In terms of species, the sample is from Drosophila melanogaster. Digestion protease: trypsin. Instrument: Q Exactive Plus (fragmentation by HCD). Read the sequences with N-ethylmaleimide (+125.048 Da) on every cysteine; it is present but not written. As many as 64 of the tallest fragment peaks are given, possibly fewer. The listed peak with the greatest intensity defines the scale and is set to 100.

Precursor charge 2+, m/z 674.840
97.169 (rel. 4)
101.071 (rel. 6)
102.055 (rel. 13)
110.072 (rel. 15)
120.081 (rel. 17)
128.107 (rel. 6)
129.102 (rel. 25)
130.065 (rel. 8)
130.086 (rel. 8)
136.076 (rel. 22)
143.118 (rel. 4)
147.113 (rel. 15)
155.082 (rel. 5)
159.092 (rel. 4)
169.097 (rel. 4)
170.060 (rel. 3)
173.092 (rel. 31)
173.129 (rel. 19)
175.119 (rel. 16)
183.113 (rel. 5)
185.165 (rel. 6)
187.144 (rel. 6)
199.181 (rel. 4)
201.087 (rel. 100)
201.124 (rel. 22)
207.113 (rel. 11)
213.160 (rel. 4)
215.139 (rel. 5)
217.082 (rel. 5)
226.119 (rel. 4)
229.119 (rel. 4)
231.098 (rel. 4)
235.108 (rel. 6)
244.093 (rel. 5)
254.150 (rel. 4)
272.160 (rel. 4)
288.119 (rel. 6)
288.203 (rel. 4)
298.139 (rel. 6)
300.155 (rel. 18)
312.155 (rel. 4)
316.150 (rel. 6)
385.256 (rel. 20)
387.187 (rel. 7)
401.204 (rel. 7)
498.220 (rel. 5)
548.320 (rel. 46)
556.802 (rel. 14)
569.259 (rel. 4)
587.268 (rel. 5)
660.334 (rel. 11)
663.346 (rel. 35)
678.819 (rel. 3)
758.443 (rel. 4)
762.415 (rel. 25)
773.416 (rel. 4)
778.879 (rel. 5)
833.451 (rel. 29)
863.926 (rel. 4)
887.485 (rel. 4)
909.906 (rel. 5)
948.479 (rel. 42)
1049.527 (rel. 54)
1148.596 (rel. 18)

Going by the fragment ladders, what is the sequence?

Precursor neutral mass is 1347.665 Da (m/z 674.840, charge state 2+).

We read the y series from the C-terminus, starting from water plus a proton (19.018):
y1 175.119: +156.101 = R
y2 288.203: +113.084 = L/I
y3 385.256: +97.053 = P
y4 548.320: +163.064 = Y
y5 663.346: +115.026 = D
y6 762.415: +99.069 = V
y7 833.451: +71.036 = A
y8 948.479: +115.028 = D
y9 1049.527: +101.048 = T
y10 1148.596: +99.069 = V
Whole peptide (MH+) minus the last y ion: 200.08 = a gap that fits A + E (order open)

b ions: N-terminus first, starting mass one proton (1.007):
b2 201.087: +200.080 = a gap that fits A + E (order open)
b3 300.155: +99.068 = V
b4 401.204: +101.049 = T
b 587.268: +186.064 = a gap that fits W, or A + D, or E + G (order open)

Reading, N- to C-terminus: [200.080 Da]VTDAVDYPLR (unresolved stretches are given as masses). I and L are not distinguished.

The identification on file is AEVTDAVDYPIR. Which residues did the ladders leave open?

The gap of 200.080 is AE, calculated 200.080.
Whole peptide: calculated 1347.667 Da, measured 1347.665.

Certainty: secure, 99%
Assigned peaks:
102.055 → Imm-E
136.076 → Imm-Y
173.092 → a2
173.129 → VT-CO internal
175.119 → y1
183.113 → VT-H2O internal
201.087 → b2
201.124 → VT internal
217.082 → TD internal
229.119 → EV internal
272.160 → a3
288.119 → TDA internal
288.203 → y2
298.139 → VTD-H2O internal
300.155 → b3
316.150 → VTD internal
385.256 → y3
387.187 → VTDA internal
401.204 → b4
498.220 → b5-H2O
548.320 → y4
569.259 → b6-H2O
587.268 → b6
663.346 → y5
762.415 → y6
833.451 → y7
948.479 → y8
1049.527 → y9
1148.596 → y10